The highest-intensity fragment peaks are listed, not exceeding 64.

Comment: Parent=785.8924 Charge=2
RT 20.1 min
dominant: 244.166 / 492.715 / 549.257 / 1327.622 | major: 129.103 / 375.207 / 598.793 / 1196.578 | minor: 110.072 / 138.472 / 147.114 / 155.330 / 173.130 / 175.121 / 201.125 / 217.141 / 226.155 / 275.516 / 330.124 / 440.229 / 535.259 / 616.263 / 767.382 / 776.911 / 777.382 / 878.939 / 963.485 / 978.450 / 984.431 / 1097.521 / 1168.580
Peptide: ARPDHYEDIVMPK (high, 98%)
Mods: none; Chemical formula: C69H107N19O21S; Monoisotopic mass: 1569.7610 Da; Error: +5.9 ppm; Cleavages seen: 6 of 12; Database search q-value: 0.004; Observed mass: 1569.770 Da
Fragment assignments: 110.072 -> immonium H, 129.103 -> y1-H2O, 147.114 -> y1, 226.155 -> y2-H2O, 244.166 -> y2, 375.207 -> y3, 440.229 -> b4, 492.715 -> b8++, 549.257 -> b9++, 598.793 -> b10++, 777.382 -> precursor-NH3++, 984.431 -> b8, 1097.521 -> b9, 1168.580 -> a10, 1196.578 -> b10, 1327.622 -> b11

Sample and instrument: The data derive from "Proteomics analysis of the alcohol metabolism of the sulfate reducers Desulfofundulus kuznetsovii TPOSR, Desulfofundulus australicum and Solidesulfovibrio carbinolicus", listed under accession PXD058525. Sample conditions: material: cells; genotype: wild type; treatment: electron donor: methanol; dose: 20 mM; medium: sulfate basal medium with cobalt and vitamin B12; time: mid-exponential phase. The proteins had been digested by trypsin. How were the spectra acquired? On Orbitrap Exploris 480, using HCD.